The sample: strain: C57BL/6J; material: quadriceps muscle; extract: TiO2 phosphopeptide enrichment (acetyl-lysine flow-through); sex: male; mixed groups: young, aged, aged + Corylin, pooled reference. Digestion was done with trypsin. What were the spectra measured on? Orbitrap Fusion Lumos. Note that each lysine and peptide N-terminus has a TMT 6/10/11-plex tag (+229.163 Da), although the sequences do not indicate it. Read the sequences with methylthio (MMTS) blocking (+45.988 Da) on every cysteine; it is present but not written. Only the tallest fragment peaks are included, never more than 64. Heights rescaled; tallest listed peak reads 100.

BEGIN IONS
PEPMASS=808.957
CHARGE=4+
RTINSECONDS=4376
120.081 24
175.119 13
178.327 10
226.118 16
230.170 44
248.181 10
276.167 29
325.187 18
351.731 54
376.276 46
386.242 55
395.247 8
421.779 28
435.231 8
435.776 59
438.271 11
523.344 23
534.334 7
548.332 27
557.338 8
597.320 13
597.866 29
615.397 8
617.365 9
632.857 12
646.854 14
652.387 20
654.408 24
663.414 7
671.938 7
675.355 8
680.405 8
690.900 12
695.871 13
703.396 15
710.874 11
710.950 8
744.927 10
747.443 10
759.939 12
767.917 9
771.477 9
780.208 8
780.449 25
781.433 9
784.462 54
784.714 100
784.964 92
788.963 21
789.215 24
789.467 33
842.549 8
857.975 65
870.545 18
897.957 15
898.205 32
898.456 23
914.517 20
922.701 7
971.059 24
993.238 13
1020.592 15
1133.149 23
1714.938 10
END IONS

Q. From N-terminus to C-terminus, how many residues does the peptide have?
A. 21 residues in total.

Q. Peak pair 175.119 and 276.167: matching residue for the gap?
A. The gap amounts to 101.048; the matching residue is threonine (T) at residue mass 101.048.

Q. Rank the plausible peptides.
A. KDS[+79.9663]VPQVLLPEEEKLIIEETR
Conf.: 99%

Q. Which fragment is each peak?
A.
* 175.119 = y1
* 276.167 = y2
* 680.405 = y9(2+)
* 744.927 = y10(2+)
* 1714.938 = y12
* 857.975 = y12(2+)
* 914.517 = y13(2+)
* 971.059 = y14(2+)
* 1020.592 = y15(2+)
* 1133.149 = y17(2+)
* 351.731 = b2(2+)
* 435.231 = b3(2+)
* 597.320 = b6(2+)
* 646.854 = b7(2+)
* 703.396 = b8(2+)
* 759.939 = b9(2+)
* 771.477 = b3-H3PO4
* 386.242 = b3-H3PO4(2+)
* 870.545 = b4-H3PO4
* 435.776 = b4-H3PO4(2+)
* 548.332 = b6-H3PO4(2+)
* 597.866 = b7-H3PO4(2+)
* 654.408 = b8-H3PO4(2+)
* 710.950 = b9-H3PO4(2+)
* 784.462 = p-H3PO4(4+)
* 226.118 = int. PQ
* 325.187 = int. VPQ
* 438.271 = int. PQVL
* 230.170 = tag ion
* 784.714 = p-H3PO4(4+) 13C
* 784.964 = p-H3PO4(4+) 13C2

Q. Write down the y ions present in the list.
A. y1, y2, y9, y10, y12, y13, y14, y15 and y17.

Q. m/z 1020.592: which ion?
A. What appears at m/z 1020.592 is y15(2+), namely the last 15 residues (VLLPEEEKLIIEETR), charge 2+.

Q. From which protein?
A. Rho guanine nucleotide exchange factor 6 (Arhgef6, Q8K4I3), residues 677 to 697.

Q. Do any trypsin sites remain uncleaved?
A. Missed sites: 2, after K1 and K14.